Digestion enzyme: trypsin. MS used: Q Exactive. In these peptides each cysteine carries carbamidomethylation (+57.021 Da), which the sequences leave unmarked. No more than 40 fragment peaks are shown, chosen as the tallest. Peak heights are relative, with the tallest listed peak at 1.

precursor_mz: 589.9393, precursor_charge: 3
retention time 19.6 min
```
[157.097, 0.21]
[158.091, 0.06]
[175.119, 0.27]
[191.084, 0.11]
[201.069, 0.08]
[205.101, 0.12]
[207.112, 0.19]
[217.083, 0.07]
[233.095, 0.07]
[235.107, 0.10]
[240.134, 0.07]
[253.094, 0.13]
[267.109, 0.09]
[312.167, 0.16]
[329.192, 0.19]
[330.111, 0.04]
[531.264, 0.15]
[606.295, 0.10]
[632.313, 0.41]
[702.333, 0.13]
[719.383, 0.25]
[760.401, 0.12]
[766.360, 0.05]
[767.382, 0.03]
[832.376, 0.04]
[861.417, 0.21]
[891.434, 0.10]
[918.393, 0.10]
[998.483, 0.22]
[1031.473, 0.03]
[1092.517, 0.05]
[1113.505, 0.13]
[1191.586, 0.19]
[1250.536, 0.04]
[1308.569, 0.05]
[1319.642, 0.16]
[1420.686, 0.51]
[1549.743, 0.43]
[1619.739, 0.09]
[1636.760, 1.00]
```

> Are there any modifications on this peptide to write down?
Nope.

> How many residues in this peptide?
16 amino acid residues.

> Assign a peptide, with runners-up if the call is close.
  MSETQGSRGDIYNPGR - 99%

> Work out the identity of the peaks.
y15	1636.760
y13	1420.686
y14	1549.743
y1	175.119
y6	719.383
y11	1191.586
y3	329.192
y3-NH3	312.167
y12	1319.642
y13-NH3^2	702.333
a2	191.084
y8	891.434
y5	606.295
y15-NH3	1619.739
b2-H2O	201.069
internal SE	217.083
y1-NH3	158.091
y14-H2O^2	766.360
b12-NH3	1308.569
b3-H2O	330.111

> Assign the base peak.
The m/z 1636.760 peak is y15, meaning the last 15 residues (SETQGSRGDIYNPGR), charge 1+.

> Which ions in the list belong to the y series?
y1, y3, y5, y6, y8, y11, y12, y13, y14 and y15.

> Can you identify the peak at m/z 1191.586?
Peak m/z 1191.586 -> y11: the last 11 residues (GSRGDIYNPGR), charge 1+.